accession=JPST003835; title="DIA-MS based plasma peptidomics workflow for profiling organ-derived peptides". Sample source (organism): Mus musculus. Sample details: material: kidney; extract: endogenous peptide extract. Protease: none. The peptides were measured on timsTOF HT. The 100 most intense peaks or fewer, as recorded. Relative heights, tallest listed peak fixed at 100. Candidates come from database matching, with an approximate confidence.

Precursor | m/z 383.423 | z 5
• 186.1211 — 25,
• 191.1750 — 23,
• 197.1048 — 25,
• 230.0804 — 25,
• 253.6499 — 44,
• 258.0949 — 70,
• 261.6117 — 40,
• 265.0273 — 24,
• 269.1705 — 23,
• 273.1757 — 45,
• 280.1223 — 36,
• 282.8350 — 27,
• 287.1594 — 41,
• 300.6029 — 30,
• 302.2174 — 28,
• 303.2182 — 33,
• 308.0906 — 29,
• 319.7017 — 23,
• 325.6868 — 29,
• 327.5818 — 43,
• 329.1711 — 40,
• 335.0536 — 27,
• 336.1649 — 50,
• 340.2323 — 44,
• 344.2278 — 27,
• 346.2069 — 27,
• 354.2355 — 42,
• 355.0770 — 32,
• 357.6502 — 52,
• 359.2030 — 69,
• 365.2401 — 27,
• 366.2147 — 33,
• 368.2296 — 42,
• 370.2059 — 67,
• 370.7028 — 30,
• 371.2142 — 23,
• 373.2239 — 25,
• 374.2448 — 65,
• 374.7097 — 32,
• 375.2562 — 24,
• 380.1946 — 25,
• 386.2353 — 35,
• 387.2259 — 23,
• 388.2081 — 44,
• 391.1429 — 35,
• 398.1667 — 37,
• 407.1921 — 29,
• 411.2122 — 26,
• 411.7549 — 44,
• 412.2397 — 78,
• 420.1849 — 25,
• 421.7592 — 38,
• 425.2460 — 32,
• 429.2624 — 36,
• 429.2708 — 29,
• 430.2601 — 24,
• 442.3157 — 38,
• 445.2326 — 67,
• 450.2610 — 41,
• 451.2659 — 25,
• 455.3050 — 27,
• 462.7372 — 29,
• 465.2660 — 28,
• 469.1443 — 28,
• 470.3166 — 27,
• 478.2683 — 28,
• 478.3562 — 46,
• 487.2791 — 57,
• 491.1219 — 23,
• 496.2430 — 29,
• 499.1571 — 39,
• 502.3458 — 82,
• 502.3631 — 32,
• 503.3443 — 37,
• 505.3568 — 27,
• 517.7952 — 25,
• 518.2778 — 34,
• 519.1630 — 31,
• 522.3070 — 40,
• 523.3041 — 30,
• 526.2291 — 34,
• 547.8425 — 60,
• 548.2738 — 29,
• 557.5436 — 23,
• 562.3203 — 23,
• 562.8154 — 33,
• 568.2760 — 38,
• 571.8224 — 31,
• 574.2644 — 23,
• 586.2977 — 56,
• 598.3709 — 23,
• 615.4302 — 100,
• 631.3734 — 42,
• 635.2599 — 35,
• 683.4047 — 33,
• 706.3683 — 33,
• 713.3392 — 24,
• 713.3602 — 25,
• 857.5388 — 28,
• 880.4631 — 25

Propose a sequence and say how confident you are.
HHLGKSIPADNQIKARK
How sure: 0.99
Lower-ranked matches: none

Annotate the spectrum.
303.2182: y2
370.2059: b3-H2O
374.2448: y3
387.2259: b7++
388.2081: b3
429.2708: y7++
445.2326: b4
478.2683: y8-NH3++
502.3458: y4
503.3443: y4 isotope
522.3070: y9++
562.3203: y10-NH3++
615.4302: y5
706.3683: b13++
857.5388: y7

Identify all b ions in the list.
b3, b4, b7 and b13.

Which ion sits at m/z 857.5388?
The signal at m/z 857.5388 is annotated y7: the last 7 residues (NQIKARK), charge 1+.

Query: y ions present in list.
y2, y3, y4, y5, y7 and y9.